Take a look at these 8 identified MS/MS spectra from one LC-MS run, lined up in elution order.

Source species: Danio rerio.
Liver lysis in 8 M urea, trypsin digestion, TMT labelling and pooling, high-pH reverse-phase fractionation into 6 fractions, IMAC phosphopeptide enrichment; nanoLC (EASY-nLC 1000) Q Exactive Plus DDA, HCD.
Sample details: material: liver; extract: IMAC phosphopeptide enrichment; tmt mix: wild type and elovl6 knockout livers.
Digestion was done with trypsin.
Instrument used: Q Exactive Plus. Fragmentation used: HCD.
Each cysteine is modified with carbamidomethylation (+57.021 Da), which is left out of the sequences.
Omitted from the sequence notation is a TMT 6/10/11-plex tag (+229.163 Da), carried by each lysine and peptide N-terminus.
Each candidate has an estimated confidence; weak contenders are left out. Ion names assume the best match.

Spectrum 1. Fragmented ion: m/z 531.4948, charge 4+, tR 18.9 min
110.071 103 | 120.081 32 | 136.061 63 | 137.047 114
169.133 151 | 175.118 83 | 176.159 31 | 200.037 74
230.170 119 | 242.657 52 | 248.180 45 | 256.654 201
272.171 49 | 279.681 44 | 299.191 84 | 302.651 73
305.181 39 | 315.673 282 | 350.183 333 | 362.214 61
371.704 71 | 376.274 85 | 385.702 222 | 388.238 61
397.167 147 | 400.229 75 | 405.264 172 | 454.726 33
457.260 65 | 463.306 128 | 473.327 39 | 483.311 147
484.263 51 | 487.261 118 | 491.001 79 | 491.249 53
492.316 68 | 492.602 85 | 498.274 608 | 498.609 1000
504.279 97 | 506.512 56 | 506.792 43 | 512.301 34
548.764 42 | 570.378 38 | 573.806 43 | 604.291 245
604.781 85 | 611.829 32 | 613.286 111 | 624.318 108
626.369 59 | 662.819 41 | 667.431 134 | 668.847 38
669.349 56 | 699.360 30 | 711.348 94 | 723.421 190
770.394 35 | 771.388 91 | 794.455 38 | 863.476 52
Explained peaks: y1 +R (175.118), y3 +PQ (400.229), y4 +S (487.261), y5 +H (624.318), y6 +F (771.388), y7²⁺ +H (454.726), y9²⁺ +TS (548.764), y10²⁺ +E (613.286), y11²⁺ +V (662.819), y12²⁺ +P (711.348), b2 +SA (388.238), b3-H3PO4 (457.260), b4-H3PO4 (604.291), immonium H (110.071), immonium F (120.081), whole tag (230.170)
Proposed sequence: SAS(+79.97)M(+15.99)PVETSHFHSPQR
Assignment confidence: 0.85
Runners-up: S(+79.97)ASM(+15.99)PVETSHFHSPQR (prob. 0.15)
Positional isomers that this scan does not fully resolve.

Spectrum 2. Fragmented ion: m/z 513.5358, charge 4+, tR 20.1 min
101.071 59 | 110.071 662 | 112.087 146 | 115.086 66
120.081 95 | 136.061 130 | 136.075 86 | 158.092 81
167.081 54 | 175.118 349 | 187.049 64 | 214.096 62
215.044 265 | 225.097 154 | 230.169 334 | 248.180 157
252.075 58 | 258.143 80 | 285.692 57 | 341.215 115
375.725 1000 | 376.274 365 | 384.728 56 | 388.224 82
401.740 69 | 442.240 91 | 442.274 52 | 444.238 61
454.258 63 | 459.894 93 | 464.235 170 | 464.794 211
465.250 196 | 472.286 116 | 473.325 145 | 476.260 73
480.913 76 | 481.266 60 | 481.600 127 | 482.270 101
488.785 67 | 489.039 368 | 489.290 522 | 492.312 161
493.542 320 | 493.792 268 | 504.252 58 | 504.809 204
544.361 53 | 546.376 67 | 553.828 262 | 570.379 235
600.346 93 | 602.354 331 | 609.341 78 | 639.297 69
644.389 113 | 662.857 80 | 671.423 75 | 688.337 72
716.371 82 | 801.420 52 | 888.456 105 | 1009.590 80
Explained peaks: y1 +R (175.118), y7 (1009.590), y8²⁺ +P (553.828), y9²⁺ +P (602.354), b4²⁺ (341.215), y1-NH3 (158.092), b5-H3PO4²⁺ (375.725), b6-H2O²⁺ (464.235), precursor-H3PO4⁴⁺ (489.039), immonium R-NH3 (112.087), whole tag (230.169), precursor-H3PO4⁴⁺ isotope (489.290)
Proposed sequence: TRPPS(+79.97)PPPPEKGPR
Assignment confidence: 0.85

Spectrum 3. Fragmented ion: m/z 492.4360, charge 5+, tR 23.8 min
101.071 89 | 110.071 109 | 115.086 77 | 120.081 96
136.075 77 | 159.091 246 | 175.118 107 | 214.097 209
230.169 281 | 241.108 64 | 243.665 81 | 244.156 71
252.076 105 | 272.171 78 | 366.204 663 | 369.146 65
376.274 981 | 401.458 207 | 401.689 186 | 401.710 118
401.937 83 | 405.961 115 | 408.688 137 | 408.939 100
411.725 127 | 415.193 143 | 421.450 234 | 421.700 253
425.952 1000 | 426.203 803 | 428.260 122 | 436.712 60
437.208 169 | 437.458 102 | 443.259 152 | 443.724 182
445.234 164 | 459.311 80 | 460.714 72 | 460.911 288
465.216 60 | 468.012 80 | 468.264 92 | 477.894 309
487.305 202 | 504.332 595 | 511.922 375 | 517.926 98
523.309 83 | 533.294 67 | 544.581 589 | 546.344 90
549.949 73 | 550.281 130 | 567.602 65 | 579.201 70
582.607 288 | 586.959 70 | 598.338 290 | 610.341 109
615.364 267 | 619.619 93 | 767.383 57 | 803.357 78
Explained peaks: y1 +K (376.274), y2 +Q (504.332), b4²⁺ (415.193), b9³⁺ (477.894), y2-NH3 (487.305), y2-NH3²⁺ (244.156), y3-NH3 (615.364), b4-H3PO4²⁺ (366.204), immonium Q (101.071), immonium H (110.071), immonium F (120.081), whole tag (230.169)
Proposed sequence: ERFS(+79.97)PPRHDMS(+79.97)PQQK
Assignment confidence: 0.90

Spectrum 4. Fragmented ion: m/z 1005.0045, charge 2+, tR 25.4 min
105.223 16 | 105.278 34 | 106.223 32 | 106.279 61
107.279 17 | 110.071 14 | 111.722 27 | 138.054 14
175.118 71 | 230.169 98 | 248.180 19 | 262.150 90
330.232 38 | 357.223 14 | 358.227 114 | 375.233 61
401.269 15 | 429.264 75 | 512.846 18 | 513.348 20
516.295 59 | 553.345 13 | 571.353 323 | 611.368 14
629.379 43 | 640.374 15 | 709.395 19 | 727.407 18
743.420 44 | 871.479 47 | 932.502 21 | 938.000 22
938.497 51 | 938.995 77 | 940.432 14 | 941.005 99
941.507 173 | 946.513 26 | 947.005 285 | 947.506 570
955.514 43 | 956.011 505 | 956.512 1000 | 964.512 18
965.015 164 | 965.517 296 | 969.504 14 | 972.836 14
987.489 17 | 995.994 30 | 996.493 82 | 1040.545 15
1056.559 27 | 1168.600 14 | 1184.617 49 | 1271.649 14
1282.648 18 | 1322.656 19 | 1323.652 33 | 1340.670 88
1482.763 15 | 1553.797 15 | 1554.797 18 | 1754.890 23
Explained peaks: y1 +R (175.118), y2 +S (262.150), y3 +L (375.233), y5 +PV (571.353), b1 +Q (358.227), b2 +A (429.264), b3 +S (516.295), b4 +L (629.379), b5 +N (743.420), b6 +Q (871.479), b8 +AN (1056.559), b9 +Q (1184.617), b10 +S (1271.649), y3-H2O (357.223), y5-H2O (553.345), y6-H3PO4 (640.374), y7-H3PO4 (727.407), y9-H3PO4 (969.504), y10-H3PO4 (1040.545), y11-H3PO4 (1168.600), y12-H3PO4 (1282.648), y14-H3PO4 (1482.763), y15-H3PO4 (1553.797), b4-H2O (611.368), b11-H3PO4 (1340.670), a1 (330.232), a2 (401.269), precursor-H3PO4²⁺ (956.011), precursor-H2O²⁺ (995.994), precursor-NH3²⁺ (996.493), whole tag (230.169), precursor-H3PO4²⁺ isotope (956.512), y15-H3PO4 isotope (1554.797)
Proposed sequence: QASLNQANQSS(+79.97)PVLSR
Assignment confidence: 0.99

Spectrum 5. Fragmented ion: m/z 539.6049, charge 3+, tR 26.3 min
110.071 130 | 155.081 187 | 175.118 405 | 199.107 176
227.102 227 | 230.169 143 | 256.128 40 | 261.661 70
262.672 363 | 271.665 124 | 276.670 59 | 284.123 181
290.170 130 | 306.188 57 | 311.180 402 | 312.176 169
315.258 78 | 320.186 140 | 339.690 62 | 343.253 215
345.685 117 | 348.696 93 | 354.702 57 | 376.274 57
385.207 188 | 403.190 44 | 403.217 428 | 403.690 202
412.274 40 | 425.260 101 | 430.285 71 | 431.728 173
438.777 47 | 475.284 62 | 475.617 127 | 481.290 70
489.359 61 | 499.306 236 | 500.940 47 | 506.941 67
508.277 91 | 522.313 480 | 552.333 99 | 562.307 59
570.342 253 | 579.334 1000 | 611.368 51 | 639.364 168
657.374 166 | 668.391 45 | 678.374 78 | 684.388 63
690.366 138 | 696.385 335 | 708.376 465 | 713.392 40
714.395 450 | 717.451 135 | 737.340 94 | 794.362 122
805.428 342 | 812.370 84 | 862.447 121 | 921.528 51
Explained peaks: y1 +R (175.118), y2 +H (312.176), y3 +L (425.260), y4 +P (522.313), y4²⁺ (261.661), y5 +G (579.334), y5²⁺ (290.170), y6 +E (708.376), y7 +P (805.428), y7²⁺ (403.217), y8 +G (862.447), y8²⁺ (431.728), b1 +L (343.253), b2 +S (430.285), b6 (812.370), y5-NH3 (562.307), y6-H2O (690.366), y6-H2O²⁺ (345.685), b2-H2O (412.274), b3-H3PO4 (499.306), b4-H3PO4 (570.342), b5-H3PO4 (657.374), b5-H2O (737.340), b6-H3PO4 (714.395), b6-H2O (794.362), a1 (315.258), precursor-H3PO4³⁺ (506.941), GP internal (155.081), PE-CO internal (199.107), PE internal (227.102), GPE internal (284.123), immonium H (110.071), whole tag (230.169)
Proposed sequence: LSS(+79.97)ASGPEGPLHR
Assignment confidence: 0.90
Runners-up: LS(+79.97)SASGPEGPLHR (prob. 0.05)
Positional isomers that this scan does not fully resolve.

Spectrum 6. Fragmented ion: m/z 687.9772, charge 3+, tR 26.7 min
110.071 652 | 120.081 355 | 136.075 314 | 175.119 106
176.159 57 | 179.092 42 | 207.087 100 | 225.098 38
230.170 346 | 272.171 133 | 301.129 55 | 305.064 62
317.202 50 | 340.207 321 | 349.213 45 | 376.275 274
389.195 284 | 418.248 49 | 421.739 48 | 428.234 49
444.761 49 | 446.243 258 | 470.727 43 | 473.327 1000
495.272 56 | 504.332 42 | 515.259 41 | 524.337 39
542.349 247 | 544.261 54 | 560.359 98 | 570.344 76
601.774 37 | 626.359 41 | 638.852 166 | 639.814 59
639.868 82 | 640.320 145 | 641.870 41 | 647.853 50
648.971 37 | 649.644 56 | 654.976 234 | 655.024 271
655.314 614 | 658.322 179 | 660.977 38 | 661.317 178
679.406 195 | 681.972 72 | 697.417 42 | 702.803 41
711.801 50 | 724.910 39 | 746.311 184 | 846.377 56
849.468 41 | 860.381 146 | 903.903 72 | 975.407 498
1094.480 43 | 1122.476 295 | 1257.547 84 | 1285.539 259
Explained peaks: y1 +K (376.275), y2 +P (473.327), y3 +S(+79.97) (640.320), y4²⁺ +H (389.195), y5²⁺ +Y (470.727), y6²⁺ +F (544.261), y7²⁺ +D (601.774), y9²⁺ +SD (702.803), b1 +S (317.202), b2 +E (446.243), b4 +PD (658.322), b6 +SD (860.381), b7 +D (975.407), b8 +F (1122.476), b9 +Y (1285.539), b10²⁺ +H (711.801), y3-H3PO4 (542.349), y4-H3PO4 (679.406), y4-H3PO4²⁺ (340.207), y5-H3PO4²⁺ (421.739), y6-H3PO4²⁺ (495.272), b2-H2O (428.234), b11-H3PO4²⁺ (746.311), a2 (418.248), a8 (1094.480), a9 (1257.547), precursor-H3PO4³⁺ (655.314), precursor-H2O³⁺ (681.972), YH internal (301.129), HS(+79.97) internal (305.064), immonium H (110.071), immonium F (120.081), immonium Y (136.075), whole tag (230.170)
Proposed sequence: SEPDSDDFYHS(+79.97)PK
Assignment confidence: 0.99

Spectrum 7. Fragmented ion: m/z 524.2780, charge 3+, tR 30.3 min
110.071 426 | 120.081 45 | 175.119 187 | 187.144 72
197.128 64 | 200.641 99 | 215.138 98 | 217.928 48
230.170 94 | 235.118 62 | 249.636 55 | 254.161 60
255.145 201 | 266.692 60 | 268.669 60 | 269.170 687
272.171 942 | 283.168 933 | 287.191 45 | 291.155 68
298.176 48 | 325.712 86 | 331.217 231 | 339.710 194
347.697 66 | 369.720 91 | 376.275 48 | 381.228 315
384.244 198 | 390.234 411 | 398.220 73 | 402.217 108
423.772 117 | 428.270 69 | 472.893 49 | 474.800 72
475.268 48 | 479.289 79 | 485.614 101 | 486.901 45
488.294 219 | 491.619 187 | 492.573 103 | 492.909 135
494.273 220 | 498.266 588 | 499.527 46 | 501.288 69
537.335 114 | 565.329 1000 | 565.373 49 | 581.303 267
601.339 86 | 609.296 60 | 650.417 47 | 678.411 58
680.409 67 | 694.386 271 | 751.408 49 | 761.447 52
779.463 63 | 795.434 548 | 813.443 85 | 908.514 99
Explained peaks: y1 +R (175.119), y2 +P (272.171), y4 +PE (498.266), y4²⁺ (249.636), b1 +T (331.217), b2 +P (428.270), b3 +H (565.329), b3²⁺ (283.168), b4 +I (678.411), b4²⁺ (339.710), b5 +T (779.463), b5²⁺ (390.234), y2-H2O (254.161), y2-NH3 (255.145), y5-H3PO4 (581.303), y5-H3PO4²⁺ (291.155), y6-H3PO4 (694.386), y6-H3PO4²⁺ (347.697), y7-H3PO4 (795.434), y7-H3PO4²⁺ (398.220), y8-H3PO4 (908.514), b5-H2O (761.447), b5-H2O²⁺ (381.228), b7-H3PO4²⁺ (488.294), b9-H3PO4²⁺ (601.339), a3 (537.335), a4 (650.417), precursor-H3PO4³⁺ (491.619), IT-CO internal (187.144), IT-H2O internal (197.128), IT internal (215.138), PH internal (235.118), immonium H (110.071), whole tag (230.170)
Proposed sequence: TPHITLT(+79.97)PEPR
Assignment confidence: 0.99

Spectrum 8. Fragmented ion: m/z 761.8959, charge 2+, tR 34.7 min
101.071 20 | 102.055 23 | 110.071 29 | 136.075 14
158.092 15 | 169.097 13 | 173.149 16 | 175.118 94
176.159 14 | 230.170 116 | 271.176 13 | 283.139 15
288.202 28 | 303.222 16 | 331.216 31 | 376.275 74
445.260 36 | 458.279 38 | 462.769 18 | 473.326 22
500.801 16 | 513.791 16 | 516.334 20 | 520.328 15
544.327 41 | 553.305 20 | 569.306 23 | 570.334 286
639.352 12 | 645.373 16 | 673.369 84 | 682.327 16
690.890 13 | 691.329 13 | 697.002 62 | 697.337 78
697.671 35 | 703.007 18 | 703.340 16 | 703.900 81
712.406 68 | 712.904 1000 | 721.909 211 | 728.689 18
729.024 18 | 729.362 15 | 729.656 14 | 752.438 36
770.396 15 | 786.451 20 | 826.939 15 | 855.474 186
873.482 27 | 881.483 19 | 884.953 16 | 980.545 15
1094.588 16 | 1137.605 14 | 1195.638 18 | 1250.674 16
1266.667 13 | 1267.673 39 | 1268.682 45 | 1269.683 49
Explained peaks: y1 +R (175.118), y2 +L (288.202), y5 +PGQ (570.334), b1 +T (331.216), b2 +N (445.260), b3 +V (544.327), b4 +E (673.369), b5 +L (786.451), y1-NH3 (158.092), y2-NH3 (271.176), y5-NH3 (553.305), y6-H3PO4 (639.352), y7-H3PO4 (752.438), y8-H3PO4 (881.483), y9-H3PO4 (980.545), y10-H3PO4 (1094.588), b6-H3PO4 (855.474), b9-H3PO4 (1137.605), a1 (303.222), a3 (516.334), a4 (645.373), precursor-H3PO4²⁺ (712.904), PGQ internal (283.139), immonium Q (101.071), immonium E (102.055), whole tag (230.170)
Proposed sequence: TNVELS(+79.97)PGQLR
Assignment confidence: 0.99